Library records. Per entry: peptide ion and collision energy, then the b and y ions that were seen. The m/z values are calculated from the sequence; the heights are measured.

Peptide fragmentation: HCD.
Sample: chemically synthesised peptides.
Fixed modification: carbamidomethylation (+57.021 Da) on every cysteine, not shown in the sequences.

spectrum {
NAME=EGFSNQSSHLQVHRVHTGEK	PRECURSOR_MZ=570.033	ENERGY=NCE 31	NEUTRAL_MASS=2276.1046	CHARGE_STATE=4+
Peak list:
- 648.665 = 100 [y17^3+]
- 619.654 = 49 [y16^3+]
- 538.953 = 44 [y14^3+]
- 569.617 = 37 [b15^3+]
- 807.927 = 27 [y14^2+]
- 581.640 = 25 [y15^3+]
- 697.688 = 16 [y18^3+]
- 652.365 = 16 [y11^2+]
- 147.113 = 15 [y1]
- 764.411 = 14 [y13^2+]
- 509.943 = 14 [y13^3+]
- 595.823 = 11 [y10^2+]
- 716.695 = 11 [y19^3+]
- 187.071 = 11 [b2]
- 480.932 = 10 [y12^3+]
- 720.895 = 10 [y12^2+]
- 434.225 = 6 [y4]
- 531.794 = 6 [y9^2+]
- 482.260 = 5 [y8^2+]
- 871.956 = 4 [y15^2+]
- 413.730 = 2 [y7^2+]
- 333.177 = 2 [y3]
}

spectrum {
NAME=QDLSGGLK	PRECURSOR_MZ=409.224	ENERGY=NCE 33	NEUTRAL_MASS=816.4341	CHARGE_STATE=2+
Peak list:
- 461.272 = 100 [y5]
- 147.113 = 44 [y1]
- 374.240 = 43 [y4]
- 574.356 = 26 [y6]
- 689.383 = 13 [y7]
- 317.218 = 12 [y3]
- 260.197 = 12 [y2]
- 244.093 = 5 [b2]
- 671.336 = 2 [b7]
- 287.682 = 2 [y6^2+]
- 357.177 = 1 [b3]
- 558.252 = 1 [b6]
- 231.140 = 1 [y5^2+]
}

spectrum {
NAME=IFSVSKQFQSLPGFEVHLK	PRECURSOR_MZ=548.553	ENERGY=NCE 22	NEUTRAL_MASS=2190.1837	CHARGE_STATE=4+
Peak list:
- 644.672 = 100 [b17^3+]
- 644.351 = 93 [y17^3+]
- 463.758 = 60 [y8^2+]
- 926.509 = 47 [y8]
- 261.160 = 43 [b2]
- 693.374 = 15 [y18^3+]
- 534.292 = 13 [b5]
- 582.318 = 11 [y15^3+]
- 615.340 = 9 [y16^3+]
- 701.380 = 7 [y12^2+]
- 348.192 = 7 [b3]
- 872.973 = 7 [y15^2+]
- 625.367 = 6 [y5]
- 829.457 = 6 [y7]
- 563.816 = 5 [y10^2+]
- 496.324 = 3 [y4]
- 576.806 = 3 [b10^2+]
- 415.232 = 2 [y7^2+]
- 147.113 = 2 [y1]
}

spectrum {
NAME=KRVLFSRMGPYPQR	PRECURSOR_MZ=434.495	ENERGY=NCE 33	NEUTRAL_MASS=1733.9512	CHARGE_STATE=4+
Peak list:
- 400.230 = 100 [y3]
- 538.313 = 78 [b9^2+]
- 175.119 = 40 [y1]
- 200.619 = 20 [y3^2+]
- 303.178 = 18 [y2]
- 546.274 = 16 [y9^2+]
- 619.809 = 15 [y10^2+]
- 359.211 = 12 [b9^3+]
- 563.294 = 7 [y4]
- 586.840 = 6 [b10^2+]
- 668.371 = 5 [b11^2+]
- 536.293 = 5 [y13^3+]
- 660.346 = 4 [y5]
- 391.562 = 3 [b10^3+]
- 444.282 = 3 [b7^2+]
- 340.204 = 2 [b8^3+]
- 676.351 = 2 [y11^2+]
- 484.259 = 2 [y12^3+]
- 285.203 = 2 [b2]
- 717.368 = 2 [y6]
- 497.356 = 1 [b4]
- 509.803 = 1 [b8^2+]
- 322.716 = 1 [b5^2+]
- 296.524 = 1 [b7^3+]
- 249.182 = 1 [b4^2+]
}

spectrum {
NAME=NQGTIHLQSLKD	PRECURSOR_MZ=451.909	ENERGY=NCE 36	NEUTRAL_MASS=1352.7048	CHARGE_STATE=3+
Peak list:
- 262.140 = 100 [y2]
- 134.045 = 58 [y1]
- 420.732 = 57 [y7^2+]
- 703.398 = 44 [y6]
- 462.256 = 25 [y4]
- 840.457 = 22 [y7]
- 590.314 = 21 [y5]
- 375.224 = 20 [y3]
- 352.203 = 15 [y6^2+]
- 243.109 = 14 [b2]
- 477.274 = 14 [y8^2+]
}

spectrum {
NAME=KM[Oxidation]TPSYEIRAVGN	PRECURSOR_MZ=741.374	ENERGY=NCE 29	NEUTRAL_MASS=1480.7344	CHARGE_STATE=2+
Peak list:
- 1105.564 = 100 [y10]
- 1206.611 = 46 [y11]
- 276.138 = 31 [b2]
- 377.185 = 27 [b3]
- 629.373 = 17 [y6]
- 553.285 = 17 [y10^2+]
- 646.837 = 16 [b11^2+]
- 724.333 = 13 [b6]
- 1353.647 = 11 [y12]
- 1008.511 = 11 [y9]
- 758.416 = 10 [y7]
- 603.809 = 10 [y11^2+]
- 921.479 = 10 [y8]
- 675.348 = 8 [b12^2+]
- 516.289 = 8 [y5]
- 190.082 = 6 [y2]
- 597.303 = 5 [b10^2+]
- 677.327 = 5 [y12^2+]
- 853.376 = 5 [b7]
- 133.061 = 4 [y1]
- 561.270 = 3 [b5]
- 561.784 = 3 [b9^2+]
- 966.460 = 2 [b8]
- 289.151 = 1 [y3]
}

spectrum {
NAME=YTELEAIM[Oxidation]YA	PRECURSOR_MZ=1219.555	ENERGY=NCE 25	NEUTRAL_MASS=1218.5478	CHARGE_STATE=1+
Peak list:
- 707.325 = 100 [b6]
- 820.409 = 66 [b7]
- 967.444 = 56 [b8]
- 400.154 = 33 [y3]
- 1130.507 = 31 [b9]
- 636.288 = 24 [b5]
- 513.238 = 19 [y4]
- 584.275 = 14 [y5]
- 507.245 = 13 [b4]
- 713.317 = 11 [y6]
- 826.401 = 10 [y7]
- 394.161 = 8 [b3]
- 265.118 = 4 [b2]
- 253.118 = 2 [y2]
}

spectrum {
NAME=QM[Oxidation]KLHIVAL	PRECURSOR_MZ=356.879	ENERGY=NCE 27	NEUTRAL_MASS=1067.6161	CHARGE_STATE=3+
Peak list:
- 132.102 = 100 [y1]
- 384.215 = 17 [b6^2+]
- 654.339 = 16 [b5]
- 203.139 = 16 [y2]
- 433.749 = 14 [b7^2+]
- 327.673 = 9 [b5^2+]
- 469.268 = 8 [b8^2+]
- 276.101 = 6 [b2]
- 767.423 = 4 [b6]
- 517.280 = 2 [b4]
}

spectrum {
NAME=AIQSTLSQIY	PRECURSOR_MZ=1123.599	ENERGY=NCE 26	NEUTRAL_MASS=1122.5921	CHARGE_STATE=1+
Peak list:
- 942.525 = 100 [b9]
- 829.441 = 68 [b8]
- 614.351 = 60 [b6]
- 811.420 = 55 [y7]
- 701.383 = 43 [b7]
- 501.267 = 30 [b5]
- 313.187 = 25 [b3]
- 400.219 = 15 [b4]
- 510.256 = 10 [y4]
- 623.340 = 9 [y5]
- 939.478 = 6 [y8]
- 724.388 = 5 [y6]
- 423.224 = 4 [y3]
- 185.128 = 4 [b2]
- 295.165 = 3 [y2]
- 182.081 = 2 [y1]
}

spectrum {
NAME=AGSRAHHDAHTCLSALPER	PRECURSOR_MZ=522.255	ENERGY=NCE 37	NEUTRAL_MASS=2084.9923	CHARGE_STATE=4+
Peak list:
- 401.214 = 100 [y3]
- 672.367 = 71 [y6]
- 175.119 = 43 [y1]
- 585.336 = 41 [y5]
- 580.295 = 39 [b6]
- 832.381 = 34 [b8]
- 520.742 = 29 [b10^2+]
- 514.298 = 25 [y4]
- 903.418 = 21 [b9]
- 785.452 = 19 [y7]
- 571.266 = 16 [b11^2+]
- 416.694 = 16 [b8^2+]
- 651.281 = 15 [b12^2+]
- 452.213 = 13 [b9^2+]
- 201.111 = 12 [y3^2+]
- 381.180 = 10 [b11^3+]
- 434.523 = 9 [b12^3+]
- 717.354 = 9 [b7]
- 945.482 = 9 [y8]
- 304.162 = 8 [y2]
- 372.199 = 7 [b4]
- 707.823 = 7 [b13^2+]
- 347.497 = 7 [b10^3+]
- 359.181 = 7 [b7^2+]
- 1046.530 = 5 [y9]
- 751.339 = 5 [b14^2+]
- 443.236 = 4 [b5]
- 786.858 = 4 [b15^2+]
- 685.330 = 4 [y12^2+]
- 501.229 = 4 [b14^3+]
- 1040.477 = 3 [b10]
- 129.066 = 3 [b2]
- 290.651 = 2 [b6^2+]
- 653.318 = 2 [y17^3+]
- 457.222 = 2 [y12^3+]
}

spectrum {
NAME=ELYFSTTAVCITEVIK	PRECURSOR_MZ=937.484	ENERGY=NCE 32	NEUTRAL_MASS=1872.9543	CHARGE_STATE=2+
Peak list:
- 243.134 = 100 [b2]
- 1321.703 = 73 [y12]
- 862.470 = 68 [y7]
- 961.539 = 58 [y8]
- 1133.623 = 53 [y10]
- 1032.576 = 50 [y9]
- 406.197 = 44 [b3]
- 1234.671 = 40 [y11]
- 1468.772 = 32 [y13]
- 589.356 = 32 [y5]
- 260.197 = 16 [y2]
- 488.308 = 13 [y4]
- 147.113 = 11 [y1]
- 702.440 = 10 [y6]
- 359.265 = 8 [y3]
- 1631.835 = 5 [y14]
- 553.266 = 4 [b4]
}

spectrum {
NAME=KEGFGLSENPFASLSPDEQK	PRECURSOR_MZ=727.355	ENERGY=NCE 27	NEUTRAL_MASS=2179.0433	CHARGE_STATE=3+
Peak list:
- 703.326 = 100 [y6]
- 974.479 = 68 [y9]
- 962.458 = 61 [b9]
- 903.442 = 56 [y8]
- 616.294 = 39 [y5]
- 530.259 = 32 [b10^2+]
- 816.410 = 22 [y7]
- 147.113 = 17 [y1]
- 609.804 = 16 [y11^2+]
- 603.793 = 14 [b11^2+]
- 1121.547 = 14 [y10]
- 258.145 = 13 [b2]
- 639.312 = 12 [b12^2+]
- 848.415 = 11 [b8]
- 481.733 = 10 [b9^2+]
- 632.340 = 10 [b6]
- 462.235 = 9 [b4]
- 308.650 = 8 [y5^2+]
- 275.171 = 7 [y2]
}

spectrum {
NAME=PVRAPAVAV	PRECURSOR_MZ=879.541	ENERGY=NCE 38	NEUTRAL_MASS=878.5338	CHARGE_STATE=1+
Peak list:
- 353.230 = 100 [b3]
- 424.267 = 30 [b4]
- 456.282 = 24 [y5]
- 197.128 = 18 [b2]
- 683.420 = 14 [y7]
- 691.425 = 13 [b7]
- 762.462 = 11 [b8]
- 189.123 = 8 [y2]
- 592.357 = 8 [b6]
- 782.488 = 5 [y8]
}